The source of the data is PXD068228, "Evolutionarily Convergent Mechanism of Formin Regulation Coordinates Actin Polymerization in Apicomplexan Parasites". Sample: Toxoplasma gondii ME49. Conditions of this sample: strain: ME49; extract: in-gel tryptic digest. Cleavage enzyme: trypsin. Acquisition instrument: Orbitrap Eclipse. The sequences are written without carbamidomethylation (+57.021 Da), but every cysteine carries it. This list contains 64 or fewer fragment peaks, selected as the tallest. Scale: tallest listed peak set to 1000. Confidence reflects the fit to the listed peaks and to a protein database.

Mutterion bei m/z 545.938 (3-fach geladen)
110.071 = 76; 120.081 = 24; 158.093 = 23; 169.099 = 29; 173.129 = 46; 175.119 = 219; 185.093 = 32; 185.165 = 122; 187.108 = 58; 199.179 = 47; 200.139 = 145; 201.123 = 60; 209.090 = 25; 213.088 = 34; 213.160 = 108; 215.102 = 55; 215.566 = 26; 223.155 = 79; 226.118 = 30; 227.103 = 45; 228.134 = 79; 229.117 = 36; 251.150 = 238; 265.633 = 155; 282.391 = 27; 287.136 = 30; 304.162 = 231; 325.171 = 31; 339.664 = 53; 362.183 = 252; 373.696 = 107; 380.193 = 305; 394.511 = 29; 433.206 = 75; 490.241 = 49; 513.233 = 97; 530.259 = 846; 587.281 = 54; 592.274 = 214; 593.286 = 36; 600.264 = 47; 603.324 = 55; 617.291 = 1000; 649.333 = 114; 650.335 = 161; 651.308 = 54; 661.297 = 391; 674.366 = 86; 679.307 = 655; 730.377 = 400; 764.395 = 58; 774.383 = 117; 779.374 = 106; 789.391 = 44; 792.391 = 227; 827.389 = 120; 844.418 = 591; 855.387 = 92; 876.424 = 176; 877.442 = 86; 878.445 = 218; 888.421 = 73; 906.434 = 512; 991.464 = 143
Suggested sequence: HLEPDSINISPEER (confidence 0.99)
Modifications: none
Chemical formula: C69H110N20O26
Bonds covered: 11 of 13
Source protein: Myosin-B/C (O00936)
Observed mass: 1634.792 Da
Identified fragments:
y1: 175.119
y2: 304.162
y3: 433.206
y4: 530.259
y4^2: 265.633
y5: 617.291
y6: 730.377
y7: 844.418
b2: 251.150
b3: 380.193
b5: 592.274
b6: 679.307
b7: 792.391
b8: 906.434
y1-17: 158.093
y2-17: 287.136
y4-17: 513.233
y5-17: 600.264
y7-17: 827.389
b3-18: 362.183
b6-18: 661.297
b7-18: 774.383
b8-18: 888.421
a2: 223.155
a6: 651.308
a7: 764.395
a8: 878.445
internal SI-28: 173.129
internal SP: 185.093
internal IN-28: 200.139
internal SI: 201.123
internal PD: 213.088
internal EP: 227.103
internal IN: 228.134
imm. H: 110.071